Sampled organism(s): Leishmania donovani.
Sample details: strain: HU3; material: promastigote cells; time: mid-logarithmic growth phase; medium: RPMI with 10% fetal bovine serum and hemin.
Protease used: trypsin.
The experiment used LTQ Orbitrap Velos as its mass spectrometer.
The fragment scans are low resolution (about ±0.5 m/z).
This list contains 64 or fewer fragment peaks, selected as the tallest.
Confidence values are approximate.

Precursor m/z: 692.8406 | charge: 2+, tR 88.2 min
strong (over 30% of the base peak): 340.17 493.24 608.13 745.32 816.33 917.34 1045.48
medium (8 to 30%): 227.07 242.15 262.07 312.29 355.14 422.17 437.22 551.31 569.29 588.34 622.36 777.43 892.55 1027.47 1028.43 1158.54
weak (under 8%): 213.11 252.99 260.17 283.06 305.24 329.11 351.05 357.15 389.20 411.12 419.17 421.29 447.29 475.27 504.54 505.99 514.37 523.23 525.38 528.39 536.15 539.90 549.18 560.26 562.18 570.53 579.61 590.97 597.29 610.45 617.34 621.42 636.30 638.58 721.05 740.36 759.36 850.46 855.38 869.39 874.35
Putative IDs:
- [Acetyl]-ALIQTAHDAC[Carbamidomethyl]SR (confidence 99%)
PTMs: acetylation on the N-terminus and carbamidomethylation on C10
Molecular formula: C56H93N19O20S
Calculated mass: 1383.6565 Da
Explained intensity: 75%
Cleavages seen: 10 of 11
Protein match: Leucine carboxyl methyltransferase 1 (CGC20_29870, A0A3Q8IGT9)
Protein positions: 2-13
Protein's organism: Leishmania donovani
Measured neutral mass: 1383.667 Da
Order not fixed by the main ion series: S11-R12
Interpreted peaks: 227.07 b2, 262.07 y2, 312.29 a3, 340.17 b3, 422.17 y3, 475.27 y4-H2O, 493.24 y4, 523.23 y9++, 551.31 b5-H2O, 569.29 b5, 608.13 y5, 622.36 b6-H2O, 636.30 y11++, 745.32 y6, 759.36 b7-H2O, 777.43 b7, 816.33 y7, 874.35 b8-H2O, 892.55 b8, 917.34 y8, 1027.47 y9-H2O, 1028.43 y9-NH3, 1045.48 y9, 1158.54 y10